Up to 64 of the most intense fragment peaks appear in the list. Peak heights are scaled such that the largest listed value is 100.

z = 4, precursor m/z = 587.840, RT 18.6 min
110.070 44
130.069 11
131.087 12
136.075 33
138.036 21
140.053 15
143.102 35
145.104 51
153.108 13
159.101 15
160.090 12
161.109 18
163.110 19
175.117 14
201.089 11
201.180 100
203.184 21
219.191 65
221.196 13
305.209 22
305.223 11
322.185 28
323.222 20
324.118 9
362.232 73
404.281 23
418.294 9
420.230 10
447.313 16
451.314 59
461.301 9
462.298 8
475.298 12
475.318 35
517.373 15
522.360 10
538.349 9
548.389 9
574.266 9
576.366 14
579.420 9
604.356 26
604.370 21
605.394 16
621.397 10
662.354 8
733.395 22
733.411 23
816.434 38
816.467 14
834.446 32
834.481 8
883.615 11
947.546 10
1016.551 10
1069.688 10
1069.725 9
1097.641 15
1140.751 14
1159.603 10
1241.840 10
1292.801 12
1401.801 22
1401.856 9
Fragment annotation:
mz,ion
305.209,cleaved tag
362.232,b1
451.314,y1
475.318,b2
576.366,a3
604.356,b3
621.397,y6^2
733.411,b4
816.434,b5-H2O
834.446,b5
883.615,y2
947.546,b6
1069.725,y4
1140.751,y5
1401.856,y7
Match: (itraq8)-GIEETIC(cam)TASVK(itraq8)K(itraq8), 99%
Modifications: an iTRAQ 8-plex tag on the N-terminus, carbamidomethylation on C7, an iTRAQ 8-plex tag on K12 and an iTRAQ 8-plex tag on K13
Explained intensity: 30%
Bond coverage: 11 of 12
Neutral mass: 2347.331 Da

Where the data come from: The sample was obtained from Arachis hypogaea. Sample details: run type: fraction series; material: shell; extract: high-pH reversed-phase peptide fraction; itraq channels: mixed treatment conditions. The proteins were cleaved with trypsin. The experiment used TripleTOF 5600 as its mass spectrometer.